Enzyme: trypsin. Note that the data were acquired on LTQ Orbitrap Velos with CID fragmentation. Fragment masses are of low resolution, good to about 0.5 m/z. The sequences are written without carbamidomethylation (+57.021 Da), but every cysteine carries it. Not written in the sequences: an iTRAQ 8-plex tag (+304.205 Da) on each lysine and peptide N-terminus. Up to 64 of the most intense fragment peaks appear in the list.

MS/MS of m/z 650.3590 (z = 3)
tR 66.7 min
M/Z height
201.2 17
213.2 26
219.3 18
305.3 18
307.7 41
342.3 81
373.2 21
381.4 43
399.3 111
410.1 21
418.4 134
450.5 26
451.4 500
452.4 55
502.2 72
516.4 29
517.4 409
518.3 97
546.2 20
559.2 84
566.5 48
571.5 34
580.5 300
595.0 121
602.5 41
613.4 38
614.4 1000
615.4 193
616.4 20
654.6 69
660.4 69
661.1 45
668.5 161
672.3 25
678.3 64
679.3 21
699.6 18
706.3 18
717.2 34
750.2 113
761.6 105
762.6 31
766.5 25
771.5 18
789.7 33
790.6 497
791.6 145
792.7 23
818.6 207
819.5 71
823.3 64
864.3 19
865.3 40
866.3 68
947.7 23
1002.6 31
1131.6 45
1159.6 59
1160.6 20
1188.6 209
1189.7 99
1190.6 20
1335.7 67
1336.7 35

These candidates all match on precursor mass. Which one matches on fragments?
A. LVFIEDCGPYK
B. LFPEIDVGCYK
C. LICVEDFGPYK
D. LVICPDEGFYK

D (LVICPDEGFYK). In terms of matched b and y ions, the counts are 8 for A, 7 for B, 9 for C and 20 for D.

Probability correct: 99%
Marked peaks: y2^2 = 307.7, y3^2 = 381.4, b1 = 418.4, y1 = 451.4, y1 13C = 452.4, b2 = 517.4, b2 13C = 518.3, b7^2 = 566.5, y7-H2O^2 = 571.5, y7^2 = 580.5, b8^2 = 595.0, a3 = 602.5, y2 = 614.4, y2 13C = 615.4, y8^2 = 660.4, b9^2 = 668.5, y9^2 = 717.2, b10^2 = 750.2, y3 = 761.6, y10^2 = 766.5, b4 = 790.6, b4 13C = 791.6, y4 = 818.6, y4 13C = 819.5, y5 = 947.7, b6 = 1002.6, b7 = 1131.6, y7 = 1159.6, y7 13C = 1160.6, b8 = 1188.6, b8 13C = 1189.7, b9 = 1335.7, b9 13C = 1336.7